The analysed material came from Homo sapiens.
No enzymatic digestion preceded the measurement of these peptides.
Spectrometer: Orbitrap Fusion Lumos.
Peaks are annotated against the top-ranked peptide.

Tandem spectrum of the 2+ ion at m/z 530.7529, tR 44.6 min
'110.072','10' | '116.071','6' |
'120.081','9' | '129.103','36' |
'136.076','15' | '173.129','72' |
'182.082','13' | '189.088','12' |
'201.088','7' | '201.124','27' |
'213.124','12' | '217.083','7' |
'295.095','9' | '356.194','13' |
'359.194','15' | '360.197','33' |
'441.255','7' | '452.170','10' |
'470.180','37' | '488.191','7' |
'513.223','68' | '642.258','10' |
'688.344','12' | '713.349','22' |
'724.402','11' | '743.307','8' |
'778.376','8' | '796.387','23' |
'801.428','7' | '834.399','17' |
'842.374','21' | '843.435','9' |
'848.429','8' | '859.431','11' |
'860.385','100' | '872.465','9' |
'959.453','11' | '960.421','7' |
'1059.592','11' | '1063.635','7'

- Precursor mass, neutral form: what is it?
  Taking the proton mass 1.00728 off the m/z and then multiplying by 2 gives 1059.491 Da.

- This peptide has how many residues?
  9 residues in total.

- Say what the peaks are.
  356.194  y3
713.349  y6
860.385  y7
959.453  y8
201.124  b2
842.374  b7
796.387  y7-CH4SO
778.376  b7-CH4SO
173.129  a2
110.072  immonium H

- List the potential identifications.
  - TVM[Oxidation]DEIHTV, very high